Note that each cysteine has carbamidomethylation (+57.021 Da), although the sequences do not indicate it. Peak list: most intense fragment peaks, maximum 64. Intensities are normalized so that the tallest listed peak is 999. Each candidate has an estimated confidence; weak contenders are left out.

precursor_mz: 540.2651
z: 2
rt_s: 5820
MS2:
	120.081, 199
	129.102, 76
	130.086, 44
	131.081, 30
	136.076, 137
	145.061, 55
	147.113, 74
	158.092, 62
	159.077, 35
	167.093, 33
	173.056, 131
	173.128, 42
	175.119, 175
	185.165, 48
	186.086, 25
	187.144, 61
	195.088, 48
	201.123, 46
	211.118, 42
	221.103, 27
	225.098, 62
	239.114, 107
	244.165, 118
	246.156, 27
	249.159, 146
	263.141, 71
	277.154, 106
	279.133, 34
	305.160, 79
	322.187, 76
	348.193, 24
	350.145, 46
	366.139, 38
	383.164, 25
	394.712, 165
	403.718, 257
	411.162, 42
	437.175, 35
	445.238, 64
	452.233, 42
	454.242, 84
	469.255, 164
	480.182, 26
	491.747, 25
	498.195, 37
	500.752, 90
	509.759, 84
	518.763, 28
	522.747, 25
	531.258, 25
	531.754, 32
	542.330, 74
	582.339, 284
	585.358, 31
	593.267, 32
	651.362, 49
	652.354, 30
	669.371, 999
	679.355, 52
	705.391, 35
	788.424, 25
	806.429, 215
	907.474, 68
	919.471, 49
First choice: [+43.0058]-ETHSLFFR (secure)
PTMs: carbamylation on the N-terminus
From protein: Dolichyl-diphosphooligosaccharide--protein glycosyltransferase 48 kDa subunit (DDOST, P39656)
Residues: 58-65
Residues whose order the peaks leave open: none
Ion assignments: 120.081: F immonium, 145.061: a1, 158.092: y1-NH3, 173.056: b1, 173.128: SL-CO internal, 175.119: y1, 201.123: SL internal, 211.118: TH-CO internal, 221.103: TH-H2O internal, 225.098: HS internal, 239.114: TH internal, 305.160: y2-NH3, 322.187: y2, 348.193: SLF internal, 383.164: a3, 394.712: y6-H2O^2, 403.718: y6^2, 411.162: b3, 445.238: y7-H2O^2, 452.233: y3-NH3, 454.242: y7^2, 469.255: y3, 480.182: b4-H2O, 498.195: b4, 531.258: precursor-H2O^2, 531.754: precursor-NH3^2, 582.339: y4, 593.267: b5-H2O, 651.362: y5-H2O, 669.371: y5, 788.424: y6-H2O, 806.429: y6, 907.474: y7

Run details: The sample was obtained from Homo sapiens. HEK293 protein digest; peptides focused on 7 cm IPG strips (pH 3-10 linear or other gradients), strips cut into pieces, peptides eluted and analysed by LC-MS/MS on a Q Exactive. Recorded for this sample: run type: fraction series; strain: HEK293; material: cells; dose: 250 µg peptide; fraction: 04. The protease used was trypsin. Fragmentation used: HCD.